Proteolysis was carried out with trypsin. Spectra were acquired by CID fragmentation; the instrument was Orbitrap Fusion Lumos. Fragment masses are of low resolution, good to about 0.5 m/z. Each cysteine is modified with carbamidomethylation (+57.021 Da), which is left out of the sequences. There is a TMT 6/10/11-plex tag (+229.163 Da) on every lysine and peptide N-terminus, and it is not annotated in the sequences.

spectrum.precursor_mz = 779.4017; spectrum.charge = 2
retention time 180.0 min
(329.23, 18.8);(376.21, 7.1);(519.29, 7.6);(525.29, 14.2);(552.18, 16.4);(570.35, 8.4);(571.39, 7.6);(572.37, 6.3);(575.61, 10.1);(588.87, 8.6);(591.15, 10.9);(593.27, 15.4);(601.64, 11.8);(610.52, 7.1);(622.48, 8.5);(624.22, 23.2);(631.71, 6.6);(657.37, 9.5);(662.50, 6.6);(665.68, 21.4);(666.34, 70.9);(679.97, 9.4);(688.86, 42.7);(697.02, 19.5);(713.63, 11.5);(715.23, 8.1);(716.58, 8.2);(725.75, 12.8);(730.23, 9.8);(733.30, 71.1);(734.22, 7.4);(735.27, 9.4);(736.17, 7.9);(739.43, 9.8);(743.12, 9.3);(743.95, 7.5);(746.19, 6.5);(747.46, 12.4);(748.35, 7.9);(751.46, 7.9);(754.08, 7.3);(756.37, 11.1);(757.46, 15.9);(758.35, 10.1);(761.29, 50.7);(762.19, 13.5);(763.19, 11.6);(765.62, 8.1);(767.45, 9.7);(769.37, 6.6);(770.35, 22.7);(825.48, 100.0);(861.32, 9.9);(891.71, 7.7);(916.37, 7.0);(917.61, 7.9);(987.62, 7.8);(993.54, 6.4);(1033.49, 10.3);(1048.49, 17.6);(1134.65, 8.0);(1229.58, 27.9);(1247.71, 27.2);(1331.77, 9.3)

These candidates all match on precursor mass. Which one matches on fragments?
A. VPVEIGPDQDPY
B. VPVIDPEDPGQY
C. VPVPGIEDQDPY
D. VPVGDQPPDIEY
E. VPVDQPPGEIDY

Answer: D

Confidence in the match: near certain, 99%
Identified fragments: 825.48 b6+ | 733.30 y6+ | 1229.58 y11+ | 1247.71 b10+ | 770.35 p-H2O++ | 329.23 b1+ | 525.29 b3+ | 1033.49 y9+ | 861.32 y7+ | 1134.65 b9+ | 734.22 y6+ M+1